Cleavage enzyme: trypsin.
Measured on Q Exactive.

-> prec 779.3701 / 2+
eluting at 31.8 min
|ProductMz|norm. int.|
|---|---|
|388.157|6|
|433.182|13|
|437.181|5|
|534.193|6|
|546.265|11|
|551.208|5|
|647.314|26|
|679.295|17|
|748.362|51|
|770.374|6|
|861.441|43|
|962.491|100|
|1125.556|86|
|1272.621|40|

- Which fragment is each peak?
  546.265: y5 | 647.314: y6 +T | 748.362: y7 +T | 861.441: y8 +L | 962.491: y9 +T | 1125.556: y10 +Y | 1272.621: y11 +F | 433.182: b4 | 679.295: b6-H2O | 770.374: precursor-H2O(2+)

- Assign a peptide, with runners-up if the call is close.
  NGNFYTLTTGANER
Conf.: confident

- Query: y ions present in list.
  y5, y6, y7, y8, y9, y10 and y11.

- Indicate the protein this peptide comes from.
  PsbP-like protein 1, chloroplastic (PPL1, P82538), residues 197 to 210.

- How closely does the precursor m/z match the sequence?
  The calculated m/z comes out at 779.3682, for an error of +2.4 ppm.